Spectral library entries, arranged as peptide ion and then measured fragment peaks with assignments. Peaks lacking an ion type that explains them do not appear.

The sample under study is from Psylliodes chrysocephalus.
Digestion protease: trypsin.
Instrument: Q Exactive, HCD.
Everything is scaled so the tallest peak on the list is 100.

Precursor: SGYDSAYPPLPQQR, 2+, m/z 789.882
136.076 ... 20 [Imm-Y]
175.119 ... 6 [y1]
251.101 ... 4 [int. YD-CO]
279.097 ... 4 [int. YD]
308.123 ... 4 [b3]
336.117 ... 2 [int. GYD]
405.141 ... 3 [b4-H2O]
418.243 ... 16 [y7(2+)]
423.150 ... 9 [b4]
528.289 ... 14 [y4]
553.222 ... 2 [a6]
563.208 ... 10 [b6-H2O]
581.217 ... 8 [b6]
716.286 ... 3 [a7]
726.270 ... 5 [b7-H2O]
738.427 ... 10 [y6]
744.282 ... 4 [b7]
780.871 ... 3 [p-H2O(2+)]
818.445 ... 3 [y7-NH3]
835.479 ... 100 [y7]
998.540 ... 19 [y8]
1069.573 ... 5 [y9]
1156.599 ... 4 [y10]
1271.635 ... 3 [y11]
Confidence: almost certain

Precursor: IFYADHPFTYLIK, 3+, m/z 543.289
120.081 ... 100 [Imm-F]
129.102 ... 24 [y1-H2O]
130.087 ... 22 [y1-NH3]
136.076 ... 63 [Imm-Y]
147.113 ... 35 [y1]
233.164 ... 83 [a2]
260.197 ... 35 [y2]
261.158 ... 20 [b2]
324.130 ... 6 [int. ADH]
441.258 ... 7 [y7(2+)]
487.195 ... 12 [int. YADH]
509.788 ... 10 [y8(2+)]
602.817 ... 9 [y10(2+)]
622.321 ... 9 [int. PFTYL]
684.353 ... 34 [y11(2+)]
757.888 ... 21 [y12(2+)]
881.513 ... 34 [y7]
1255.569 ... 9 [b10]
Confidence: almost certain

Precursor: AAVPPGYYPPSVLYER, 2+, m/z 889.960
136.076 ... 4 [Imm-Y]
175.119 ... 3 [y1]
197.129 ... 2 [int. VP]
242.149 ... 3 [b3]
252.134 ... 1 [int. PPG]
318.145 ... 3 [int. PGY]
415.197 ... 3 [int. PPGY]
480.762 ... 3 [y8(2+)]
578.262 ... 7 [int. PPGYY]
656.339 ... 1 [b7]
720.861 ... 7 [y12(2+)]
769.388 ... 100 [y13(2+)]
819.405 ... 2 [b8]
863.464 ... 3 [y7]
960.515 ... 21 [y8]
1123.577 ... 6 [y9]
1286.637 ... 2 [y10]
1343.657 ... 3 [y11]
1440.709 ... 10 [y12]
1537.774 ... 4 [y13]
Confidence: almost certain

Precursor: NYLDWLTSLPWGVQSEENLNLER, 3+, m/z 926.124
228.134 ... 8 [int. VQ]
250.119 ... 38 [a2]
256.144 ... 18 [int. PW-CO]
278.113 ... 29 [b2]
284.137 ... 26 [int. PW]
285.153 ... 5 [int. GVQ]
304.162 ... 18 [y2]
341.160 ... 25 [int. PWG]
391.199 ... 23 [b3]
417.247 ... 15 [y3]
440.227 ... 19 [int. PWGV]
506.223 ... 20 [b4]
531.289 ... 32 [y4]
568.287 ... 22 [int. PWGVQ]
607.292 ... 16 [y10-H2O(2+)]
644.375 ... 13 [y5]
664.313 ... 7 [a5]
692.302 ... 16 [b5]
758.418 ... 29 [y6]
787.383 ... 6 [y13(2+)]
788.356 ... 11 [b6-NH3]
805.388 ... 16 [b6]
826.901 ... 7 [y14-H2O(2+)]
827.402 ... 19 [y14-NH3(2+)]
835.911 ... 100 [y14(2+)]
887.459 ... 39 [y7]
892.450 ... 14 [y15(2+)]
906.432 ... 8 [b7]
975.457 ... 9 [b8-H2O]
993.467 ... 6 [b8]
1016.502 ... 29 [y8]
1085.512 ... 7 [y9-H2O]
1088.543 ... 20 [b9-H2O]
1103.534 ... 85 [y9]
1106.550 ... 8 [b9]
1213.590 ... 12 [y10-H2O]
1214.571 ... 23 [y10-NH3]
1231.590 ... 56 [y10]
1322.649 ... 6 [y22-H2O(2+)]
1330.665 ... 12 [y11]
1331.652 ... 7 [y22(2+)]
1370.659 ... 6 [y12-NH3]
1387.679 ... 37 [y12]
1573.762 ... 8 [y13]
1653.787 ... 6 [y14-NH3]
1670.811 ... 28 [y14]
Confidence: almost certain

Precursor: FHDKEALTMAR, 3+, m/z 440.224
102.055 ... 4 [Imm-E]
110.072 ... 12 [Imm-H]
120.081 ... 45 [Imm-F]
158.092 ... 4 [y1-NH3]
175.119 ... 27 [y1]
197.128 ... 12 [int. LT-H2O]
215.138 ... 17 [int. LT]
229.129 ... 5 [y2-NH3]
246.156 ... 14 [y2]
253.092 ... 4 [int. HD]
257.139 ... 6 [a2]
285.134 ... 35 [b2]
320.146 ... 5 [b5-H2O(2+)]
364.673 ... 5 [b6(2+)]
377.197 ... 37 [y3]
391.199 ... 14 [y10(3+)]
391.537 ... 20 [y10(3+) isotope]
400.159 ... 4 [b3]
434.219 ... 16 [p-H2O(3+)]
478.244 ... 100 [y4]
586.296 ... 12 [y10(2+)]
591.329 ... 20 [y5]
662.364 ... 14 [y6]
728.331 ... 14 [b6]
791.402 ... 4 [y7]
Confidence: almost certain